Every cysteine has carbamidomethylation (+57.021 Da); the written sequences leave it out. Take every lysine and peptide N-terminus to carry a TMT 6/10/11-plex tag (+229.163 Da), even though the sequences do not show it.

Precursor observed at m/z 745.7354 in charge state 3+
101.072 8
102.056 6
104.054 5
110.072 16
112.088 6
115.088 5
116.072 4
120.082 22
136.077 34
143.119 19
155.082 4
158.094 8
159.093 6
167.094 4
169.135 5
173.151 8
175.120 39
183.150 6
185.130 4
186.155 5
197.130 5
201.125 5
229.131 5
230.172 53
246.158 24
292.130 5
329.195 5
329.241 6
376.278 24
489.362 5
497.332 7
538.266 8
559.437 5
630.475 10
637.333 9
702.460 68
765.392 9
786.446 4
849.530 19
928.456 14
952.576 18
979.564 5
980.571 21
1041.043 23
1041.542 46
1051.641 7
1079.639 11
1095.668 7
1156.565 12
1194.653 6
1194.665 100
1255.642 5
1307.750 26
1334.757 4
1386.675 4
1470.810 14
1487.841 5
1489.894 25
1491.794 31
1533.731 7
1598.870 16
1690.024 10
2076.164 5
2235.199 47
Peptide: KDFMVDLYQVYEAR
Certainty: 0.99
Mods: only the fixed ones
Chemical formula: C97[13C]8H161N21[15N]2O28S
Calculated monoisotopic mass: 2234.1811 Da
Error: +1.5 ppm
Bonds covered: 11 of 13
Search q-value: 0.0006
Protein: Indole-3-glycerol phosphate synthase (trpC, Q0K6I0)
Location: 126-139
Observed mass: 2234.184 Da
Peak identities: imm. Q 101.072, imm. E 102.056, imm. M 104.054, imm. R-NH3 112.088, imm. F 120.082, imm. Y 136.077, y1-NH3 158.094, y1 175.120, y2-NH3 229.131, whole tag 230.172, y2 246.158, internal YQ 292.130, y4 538.266, a1 559.437, y5 637.333, b2 702.460, y6 765.392, b3 849.530, y7 928.456, a4 952.576, b4 980.571, y8 1041.542, a5 1051.641, b5 1079.639, y9 1156.565, b6 1194.665, y10 1255.642, b7 1307.750, y11 1386.675, b8 1470.810, b9 1598.870, precursor 2235.199

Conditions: The specimen is from Cupriavidus necator H16. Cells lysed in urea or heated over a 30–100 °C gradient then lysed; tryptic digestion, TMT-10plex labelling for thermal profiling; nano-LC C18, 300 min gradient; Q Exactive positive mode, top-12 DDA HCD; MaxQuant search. Sample conditions: strain: H16; material: cells. Enzyme used for proteolysis: trypsin. Mass spectrometer used: Q Exactive. The software merged each recognised isotope cluster into one peak at charge 1.